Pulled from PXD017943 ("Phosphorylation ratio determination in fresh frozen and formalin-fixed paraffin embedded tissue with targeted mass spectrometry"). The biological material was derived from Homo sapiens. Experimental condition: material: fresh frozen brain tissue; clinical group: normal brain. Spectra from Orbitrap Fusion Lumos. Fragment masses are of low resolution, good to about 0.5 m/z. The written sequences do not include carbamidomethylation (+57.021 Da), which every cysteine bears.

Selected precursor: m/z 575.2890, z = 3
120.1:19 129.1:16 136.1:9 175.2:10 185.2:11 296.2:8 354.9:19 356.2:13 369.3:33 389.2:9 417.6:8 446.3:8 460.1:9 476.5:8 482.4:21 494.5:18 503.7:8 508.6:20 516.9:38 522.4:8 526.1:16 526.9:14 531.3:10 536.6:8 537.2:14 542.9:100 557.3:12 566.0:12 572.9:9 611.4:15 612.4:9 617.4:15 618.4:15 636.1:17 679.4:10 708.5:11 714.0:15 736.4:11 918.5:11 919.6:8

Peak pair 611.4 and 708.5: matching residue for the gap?
Gap of 97.1 observed, consistent with residue mass 97.1 for proline (P).

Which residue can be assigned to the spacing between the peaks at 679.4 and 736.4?
Measured gap 57.0 versus residue mass 57.0: a match to glycine (G).

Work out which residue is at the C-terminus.
Arginine [R].

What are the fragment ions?
m/z 175.2: y1
m/z 369.3: y3
m/z 185.2: y3++
m/z 482.4: y4
m/z 611.4: y5
m/z 708.5: y6
m/z 354.9: y6++
m/z 356.2: b3
m/z 679.4: b6
m/z 736.4: b7
m/z 557.3: b10++
m/z 389.2: y7-H3PO4++
m/z 714.0: y13-H3PO4++
m/z 476.5: y13-H3PO4+++
m/z 918.5: b9-H3PO4
m/z 460.1: b9-H3PO4++
m/z 572.9: b11-H3PO4++
m/z 636.1: y12-H3PO4++ or y11++
m/z 542.9: prec-H3PO4+++
m/z 919.6: b9-H3PO4 iso1

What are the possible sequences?
AQRPPEGLS(+79.97)PELPPR
Confidence in the match: 99%